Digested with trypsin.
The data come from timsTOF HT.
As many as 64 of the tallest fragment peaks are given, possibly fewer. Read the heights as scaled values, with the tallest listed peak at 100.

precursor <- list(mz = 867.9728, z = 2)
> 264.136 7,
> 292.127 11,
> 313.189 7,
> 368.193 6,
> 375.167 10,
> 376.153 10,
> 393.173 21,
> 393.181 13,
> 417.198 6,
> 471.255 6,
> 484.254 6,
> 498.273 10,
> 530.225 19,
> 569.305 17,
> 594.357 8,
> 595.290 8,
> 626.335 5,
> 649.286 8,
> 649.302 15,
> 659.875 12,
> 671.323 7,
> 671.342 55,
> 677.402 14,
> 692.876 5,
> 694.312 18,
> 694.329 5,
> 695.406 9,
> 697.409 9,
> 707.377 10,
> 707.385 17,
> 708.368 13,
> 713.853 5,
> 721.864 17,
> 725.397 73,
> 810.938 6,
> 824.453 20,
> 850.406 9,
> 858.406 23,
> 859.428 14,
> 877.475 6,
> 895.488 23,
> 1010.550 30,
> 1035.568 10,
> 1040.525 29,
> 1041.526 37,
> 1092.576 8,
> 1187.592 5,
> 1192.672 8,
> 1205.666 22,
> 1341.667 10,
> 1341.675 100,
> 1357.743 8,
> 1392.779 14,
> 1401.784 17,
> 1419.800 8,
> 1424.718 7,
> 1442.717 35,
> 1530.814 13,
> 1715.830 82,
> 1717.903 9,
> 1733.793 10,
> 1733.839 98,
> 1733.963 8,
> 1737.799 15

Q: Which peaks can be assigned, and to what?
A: y(4) at 417.20, y(10) at 1010.55, b(5) at 498.27, b(6) at 569.31, b(7) at 626.34, b(8) at 725.40, b(11) at 1035.57, b(12) at 1092.58, b(13) at 1205.67, b(15) at 1419.80, y(9)-H2O at 895.49, b(8)-H2O at 707.39, b(8)-NH3 at 708.37, b(15)-H2O at 1401.78, b(16)-H2O at 1530.81, internal ALQ at 313.19, internal GVPN at 368.19

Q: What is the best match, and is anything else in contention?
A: GALQQAGVPNVGLITEAP
Conf.: almost certain, 99%
Alternative assignments: n/a

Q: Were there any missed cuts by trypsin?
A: No, none.

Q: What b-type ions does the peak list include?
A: b5, b6, b7, b8, b11, b12, b13 and b15.

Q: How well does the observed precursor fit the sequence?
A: A theoretical m/z of 867.9729 puts the error at -0.1 ppm.